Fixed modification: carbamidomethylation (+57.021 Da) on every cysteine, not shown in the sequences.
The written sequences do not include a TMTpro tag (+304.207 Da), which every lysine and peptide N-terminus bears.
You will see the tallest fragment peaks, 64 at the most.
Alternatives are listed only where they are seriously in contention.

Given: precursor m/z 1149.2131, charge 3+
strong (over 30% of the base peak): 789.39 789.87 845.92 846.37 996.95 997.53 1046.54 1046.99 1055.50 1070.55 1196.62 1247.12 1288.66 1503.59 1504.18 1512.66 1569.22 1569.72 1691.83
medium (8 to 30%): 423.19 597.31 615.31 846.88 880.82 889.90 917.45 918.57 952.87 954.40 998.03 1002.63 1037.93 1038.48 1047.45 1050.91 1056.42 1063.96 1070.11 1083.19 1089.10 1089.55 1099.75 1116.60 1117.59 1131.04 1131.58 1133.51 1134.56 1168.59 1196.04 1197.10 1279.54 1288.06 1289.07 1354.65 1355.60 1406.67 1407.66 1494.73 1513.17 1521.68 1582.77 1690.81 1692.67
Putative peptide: QYGTYSECINGLSSGAVDALTTDDSILAGY
Estimated confidence: 0.90
Also possible: none
Modifications: only the fixed ones
Monoisotopic mass: 3444.6204 Da
Matched intensity: 39%
Source protein: Glutamate-binding protein of ABC transporter system (KY5_5909c, A0A291QHD0)
Residues: 172-201
Protein's organism: Streptomyces formicae
Precursor neutral mass: 3444.617 Da
Termini: one end was not made by the enzyme
Interpreted peaks:
423.19	y4
954.40	y9
1055.50	y10 +T
1168.59	y11 +L
1354.65	y13 +DA
917.45	b5
1133.51	b7 +SE
1406.67	b9 +CI
1690.81	b12 +NGL
996.95	b16++
1046.99	b17++ +V
1196.04	b20++ +DAL
1512.66	b26++
1569.22	b27++ +L
1116.60	b7-NH3
1503.59	b26-H2O++ or b10-NH3
1056.42	y10 iso1
1117.59	b7-NH3 iso1
1134.56	b7 iso1
1407.66	b9 iso1

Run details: The sample originates from Streptomyces formicae. Protease used: trypsin. Spectra from Orbitrap Eclipse, fragmentation method CID. Expect fragment mass errors of up to 0.5 m/z.